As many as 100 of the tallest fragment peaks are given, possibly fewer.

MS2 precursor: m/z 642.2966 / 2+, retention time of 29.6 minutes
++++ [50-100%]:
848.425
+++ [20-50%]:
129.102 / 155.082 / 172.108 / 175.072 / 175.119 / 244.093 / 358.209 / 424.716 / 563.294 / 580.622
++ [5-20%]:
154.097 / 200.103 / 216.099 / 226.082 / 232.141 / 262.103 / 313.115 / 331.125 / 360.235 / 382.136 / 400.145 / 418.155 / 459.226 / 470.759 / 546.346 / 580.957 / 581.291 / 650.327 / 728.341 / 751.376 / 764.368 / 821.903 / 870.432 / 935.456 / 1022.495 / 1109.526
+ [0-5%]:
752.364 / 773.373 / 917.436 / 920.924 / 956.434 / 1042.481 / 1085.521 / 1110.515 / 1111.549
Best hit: SSSSSPTSPGSFR
Match confidence: secure, 99%
Mods: none
Elemental formula: C52H82N16O22
Monoisotopic mass: 1282.5790 Da
Intensity explained: 54%
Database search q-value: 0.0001
Protein: Serine/threonine-protein kinase DCLK2 (Dclk2, Q6PGN3)
Protein positions: 336-348
Protein's organism: Mus musculus
Measured neutral mass: 1282.579 Da
Order not fixed by the main ion series: P9-F12
What each peak is: y1 (175.119), y5 (563.294), y6 (650.327), y7 (751.376), y8 (848.425), y8++ (424.716), y9 (935.456), y10 (1022.495), y11 (1109.526), b2 (175.072), b3 (262.103), y9-H2O (917.436), y9-H2O++ (459.226), b3-H2O (244.093), b4-H2O (331.125), b5-H2O (418.155), internal PG (155.082)

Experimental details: The sample was sourced from Mus musculus. Sample details: material: nuclear extract; extract: GFP-trap immunoprecipitate. The digestion used trypsin. Instrument and fragmentation method: Q Exactive HF-X, HCD.